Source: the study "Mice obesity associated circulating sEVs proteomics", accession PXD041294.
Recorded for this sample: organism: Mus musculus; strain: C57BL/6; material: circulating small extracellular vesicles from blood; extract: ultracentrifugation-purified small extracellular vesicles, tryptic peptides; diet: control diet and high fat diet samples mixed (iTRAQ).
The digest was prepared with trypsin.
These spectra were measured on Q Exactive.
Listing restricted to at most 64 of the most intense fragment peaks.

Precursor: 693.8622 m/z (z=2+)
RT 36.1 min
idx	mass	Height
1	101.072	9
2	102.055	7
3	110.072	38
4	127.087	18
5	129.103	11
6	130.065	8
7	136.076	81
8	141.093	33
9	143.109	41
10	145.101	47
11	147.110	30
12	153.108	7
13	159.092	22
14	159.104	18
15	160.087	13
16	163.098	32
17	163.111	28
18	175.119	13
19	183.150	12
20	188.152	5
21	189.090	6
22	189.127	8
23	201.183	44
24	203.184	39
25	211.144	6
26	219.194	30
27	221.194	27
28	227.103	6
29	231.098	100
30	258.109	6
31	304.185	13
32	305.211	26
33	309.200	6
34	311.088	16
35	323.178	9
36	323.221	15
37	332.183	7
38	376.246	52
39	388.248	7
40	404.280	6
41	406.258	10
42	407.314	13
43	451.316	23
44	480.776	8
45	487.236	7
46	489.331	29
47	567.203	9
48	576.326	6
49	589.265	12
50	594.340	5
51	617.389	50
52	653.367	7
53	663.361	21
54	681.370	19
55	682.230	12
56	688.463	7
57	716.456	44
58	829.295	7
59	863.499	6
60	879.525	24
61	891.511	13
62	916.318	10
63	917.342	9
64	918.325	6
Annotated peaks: 231.098 = y2+, 376.246 = b1+, 489.331 = b2+, 617.389 = b3+, 716.456 = b4+, 879.525 = b5+, 688.463 = a4+, 101.072 = imm Q, 136.076 = imm Y, 305.211 = whole tag
Leading candidate: [iTRAQ8plex]-AIQVYYNPD
Confidence: near certain
Modifications: an iTRAQ 8-plex tag on the N-terminus
Error: -2.5 ppm
Matched intensity: 34%
Bond coverage: 6 of 8
Measured neutral mass: 1385.710 Da
Cleavage: one end was not made by the enzyme
Stretches of unproven order: Y6-N7, P8-D9